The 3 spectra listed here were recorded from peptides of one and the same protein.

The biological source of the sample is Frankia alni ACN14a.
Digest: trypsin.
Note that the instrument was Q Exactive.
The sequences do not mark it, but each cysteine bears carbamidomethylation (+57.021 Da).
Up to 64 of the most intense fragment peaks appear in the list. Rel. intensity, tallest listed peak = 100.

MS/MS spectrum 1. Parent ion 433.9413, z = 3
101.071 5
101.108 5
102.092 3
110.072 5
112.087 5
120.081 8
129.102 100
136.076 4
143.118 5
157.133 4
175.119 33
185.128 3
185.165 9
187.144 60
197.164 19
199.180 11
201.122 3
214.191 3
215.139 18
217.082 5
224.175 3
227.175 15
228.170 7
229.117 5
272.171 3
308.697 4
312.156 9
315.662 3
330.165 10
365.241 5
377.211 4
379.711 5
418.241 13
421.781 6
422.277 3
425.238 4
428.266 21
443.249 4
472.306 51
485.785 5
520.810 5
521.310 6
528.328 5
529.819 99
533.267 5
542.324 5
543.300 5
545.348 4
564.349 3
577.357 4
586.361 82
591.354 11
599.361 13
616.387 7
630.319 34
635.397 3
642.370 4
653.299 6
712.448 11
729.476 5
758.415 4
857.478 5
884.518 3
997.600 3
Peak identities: 101.11 = a1 | 112.09 = imm(R-NH3) | 157.13 = int. LA-CO | 175.12 = y1 | 185.13 = int. LA | 199.18 = int. IL-CO | 201.12 = int. ID-CO | 214.19 = a2 | 217.08 = int. DT | 224.18 = b2-H2O | 227.18 = int. IL | 229.12 = int. ID | 308.70 = y5++ | 312.16 = int. IDT-H2O | 330.17 = int. IDT | 365.24 = y6++ | 421.78 = y7++ | 428.27 = p-NH3+++ | 443.25 = int. IDTI | 472.31 = y8++ | 520.81 = y9-H2O++ | 521.31 = y9-NH3++ | 528.33 = y4-NH3 | 529.82 = y9++ | 545.35 = y4 | 577.36 = y10-H2O++ | 586.36 = y10++ | 599.36 = y5-NH3 | 616.39 = y5 | 712.45 = y6-NH3 | 729.48 = y6
Assignment: KIDTILATLRR (confidence 0.99)
Probable co-eluting peptide: TLILVKPDGVSR, charge 3, m/z 433.27; its peaks: 215.14 = b2 | 418.24 = y4 | 533.27 = y5 | 630.32 = y6 | 758.42 = y7 | 857.48 = y8

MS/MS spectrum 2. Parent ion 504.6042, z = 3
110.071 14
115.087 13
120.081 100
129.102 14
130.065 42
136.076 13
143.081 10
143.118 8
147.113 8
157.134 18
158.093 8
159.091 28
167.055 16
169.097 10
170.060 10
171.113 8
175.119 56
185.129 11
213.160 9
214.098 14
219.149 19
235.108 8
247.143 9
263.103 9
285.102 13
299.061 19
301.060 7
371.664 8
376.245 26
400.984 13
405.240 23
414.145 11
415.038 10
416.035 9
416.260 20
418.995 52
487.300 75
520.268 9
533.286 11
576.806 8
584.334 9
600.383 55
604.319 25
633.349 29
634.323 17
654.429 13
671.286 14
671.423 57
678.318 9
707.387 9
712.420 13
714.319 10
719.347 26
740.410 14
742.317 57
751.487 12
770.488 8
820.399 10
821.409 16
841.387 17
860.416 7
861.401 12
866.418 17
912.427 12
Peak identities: 110.07 = imm(H) | 158.09 = y1-NH3 | 175.12 = y1 | 285.10 = b2 | 371.66 = b7++ | 414.15 = b3 | 416.26 = y3 | 487.30 = y4 | 600.38 = y5 | 671.29 = b6 | 671.42 = y6 | 678.32 = b7-CH4SO | 742.32 = b7 | 770.49 = y7 | 841.39 = b8 | 912.43 = b9
Assignment: M(ox)HELSGAVALAQLR (confidence 0.99)

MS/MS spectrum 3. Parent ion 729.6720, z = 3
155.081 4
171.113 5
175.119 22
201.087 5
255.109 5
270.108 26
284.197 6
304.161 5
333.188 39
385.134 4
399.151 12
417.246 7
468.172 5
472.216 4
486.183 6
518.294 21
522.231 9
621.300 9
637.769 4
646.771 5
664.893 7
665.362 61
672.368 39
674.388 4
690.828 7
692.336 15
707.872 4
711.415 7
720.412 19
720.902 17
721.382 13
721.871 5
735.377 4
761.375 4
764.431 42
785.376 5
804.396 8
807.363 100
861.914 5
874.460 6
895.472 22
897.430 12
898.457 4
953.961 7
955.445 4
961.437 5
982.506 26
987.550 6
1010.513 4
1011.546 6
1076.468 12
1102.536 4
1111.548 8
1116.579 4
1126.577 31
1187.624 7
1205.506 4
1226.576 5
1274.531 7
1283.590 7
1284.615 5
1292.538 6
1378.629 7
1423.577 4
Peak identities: 155.08 = int. PG | 171.11 = int. VA | 175.12 = y1 | 270.11 = int. DPG | 304.16 = y2 | 333.19 = y5++ | 385.13 = int. DPGD | 399.15 = int. PGDE | 417.25 = y3 | 472.22 = b9-H2O++ | 486.18 = int. PGDES | 518.29 = y4 | 522.23 = b4 | 621.30 = b5 | 637.77 = b12-H2O++ | 646.77 = b12++ | 665.36 = y5 | 690.83 = y12++ | 692.34 = b6 | 764.43 = y6 | 807.36 = b7 | 895.47 = y7 | 961.44 = b9 | 982.51 = y8 | 1076.47 = b10 | 1111.55 = y9 | 1205.51 = b11 | 1226.58 = y10 | 1274.53 = b12-H2O | 1283.59 = y11 | 1292.54 = b12 | 1423.58 = b13
Assignment: YRSDVADPGDESMVFTLER (confidence 0.99)

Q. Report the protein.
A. L-alanine:N-amidino-3-keto-scyllo-inosamine aminotransferase (FRAAL4640, Q0RGV4).

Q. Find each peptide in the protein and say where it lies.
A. YRSDVADPGDESMVFTLER (29-47), MHELSGAVALAQLR (238-251), KIDTILATLRR (252-262).

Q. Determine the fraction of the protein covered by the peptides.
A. That is 44 of 420 residues, so 10%.